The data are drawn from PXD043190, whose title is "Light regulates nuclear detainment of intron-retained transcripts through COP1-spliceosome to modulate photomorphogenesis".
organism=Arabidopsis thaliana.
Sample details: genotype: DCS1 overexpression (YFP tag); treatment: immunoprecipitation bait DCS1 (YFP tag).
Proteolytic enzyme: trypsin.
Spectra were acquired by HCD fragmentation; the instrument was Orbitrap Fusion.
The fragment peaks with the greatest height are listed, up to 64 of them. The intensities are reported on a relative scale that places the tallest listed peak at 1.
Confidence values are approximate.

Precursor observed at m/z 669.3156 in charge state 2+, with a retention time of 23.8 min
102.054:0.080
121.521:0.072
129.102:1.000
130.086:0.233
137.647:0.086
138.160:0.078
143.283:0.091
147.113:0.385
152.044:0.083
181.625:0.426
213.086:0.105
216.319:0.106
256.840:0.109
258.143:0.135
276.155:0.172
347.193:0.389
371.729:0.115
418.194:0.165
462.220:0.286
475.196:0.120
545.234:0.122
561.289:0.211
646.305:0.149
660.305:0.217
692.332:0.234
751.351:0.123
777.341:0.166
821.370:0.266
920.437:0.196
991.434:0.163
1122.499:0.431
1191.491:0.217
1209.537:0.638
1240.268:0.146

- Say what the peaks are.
  - y1, 147.113
- y2, 276.155
- y3, 347.193
- y4, 462.220
- y5, 561.289
- y6, 692.332
- y7, 821.370
- y8, 920.437
- y10, 1122.499
- y11, 1209.537
- b4, 418.194
- b6, 646.305
- b7, 777.341
- b9, 991.434
- y1-H2O, 129.102
- y1-NH3, 130.086
- y2-H2O, 258.143
- prec-H2O^2, 660.305
- imm(E), 102.054

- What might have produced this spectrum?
  KSSDVEMVDAEK
Match confidence: 99%
Other possibilities: none close

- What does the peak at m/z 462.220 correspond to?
  It is y4 at m/z 462.220: the last 4 residues (DAEK), charge 1+.

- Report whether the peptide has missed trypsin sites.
  missed=1; after K1.

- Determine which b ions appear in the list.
  b4, b6, b7 and b9.

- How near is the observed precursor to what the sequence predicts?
  Calculation gives m/z 669.3163, hence an error of -1.0 ppm.